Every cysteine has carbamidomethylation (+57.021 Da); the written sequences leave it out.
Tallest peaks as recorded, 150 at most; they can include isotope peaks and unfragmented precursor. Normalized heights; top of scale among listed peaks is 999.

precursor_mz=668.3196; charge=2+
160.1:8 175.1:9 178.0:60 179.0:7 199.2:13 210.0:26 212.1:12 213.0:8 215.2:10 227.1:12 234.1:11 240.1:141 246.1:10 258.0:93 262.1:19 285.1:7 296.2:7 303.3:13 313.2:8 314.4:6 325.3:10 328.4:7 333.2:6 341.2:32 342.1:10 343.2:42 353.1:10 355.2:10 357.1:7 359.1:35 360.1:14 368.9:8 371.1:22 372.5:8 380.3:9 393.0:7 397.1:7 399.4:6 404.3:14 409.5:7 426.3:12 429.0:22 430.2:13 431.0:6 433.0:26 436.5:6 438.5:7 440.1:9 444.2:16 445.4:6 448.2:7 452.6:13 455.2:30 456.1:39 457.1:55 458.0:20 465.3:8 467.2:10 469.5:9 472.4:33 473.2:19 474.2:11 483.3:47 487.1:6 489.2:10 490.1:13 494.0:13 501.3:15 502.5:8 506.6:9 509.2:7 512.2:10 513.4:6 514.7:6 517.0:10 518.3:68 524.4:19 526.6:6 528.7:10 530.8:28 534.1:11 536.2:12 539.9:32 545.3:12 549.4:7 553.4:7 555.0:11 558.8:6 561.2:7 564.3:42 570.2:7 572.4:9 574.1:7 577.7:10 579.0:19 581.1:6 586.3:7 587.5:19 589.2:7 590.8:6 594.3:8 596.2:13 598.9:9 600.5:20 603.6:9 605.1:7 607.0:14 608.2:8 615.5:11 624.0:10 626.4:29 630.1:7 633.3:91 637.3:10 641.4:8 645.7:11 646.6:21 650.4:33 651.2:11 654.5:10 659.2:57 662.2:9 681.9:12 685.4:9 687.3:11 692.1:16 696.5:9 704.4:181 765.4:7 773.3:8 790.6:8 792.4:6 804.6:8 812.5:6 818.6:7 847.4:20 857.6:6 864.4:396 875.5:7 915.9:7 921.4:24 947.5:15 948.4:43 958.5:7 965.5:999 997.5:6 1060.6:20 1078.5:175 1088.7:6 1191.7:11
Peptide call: GSLITCADNTGAR (confidence 99%)
Molecular formula: C52H90N18O21S
Share of listed intensity explained: 59%
Cleavages seen: 6 of 12
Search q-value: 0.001
Observed mass: 1334.625 Da
Order taken from the database: G1-L3, N9-R13
Assigned peaks: b3-H2O at 240.1; b3 at 258.0; a4 at 343.2; b4 at 371.1; b5 at 472.4; y9^2+ at 483.3; y5 at 518.3; y10-H2O^2+ at 530.8; y10^2+ at 539.9; y6 at 633.3; y7 at 704.4; y8-NH3 at 847.4; y8 at 864.4; y9-NH3 at 948.4; y9 at 965.5; y10-H2O at 1060.6; y10 at 1078.5

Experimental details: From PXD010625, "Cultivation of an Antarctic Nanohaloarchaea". Protease for the digest: trypsin. The peptides were measured on Orbitrap Fusion Lumos. Low-resolution MS/MS; allow 0.5 m/z on fragment masses.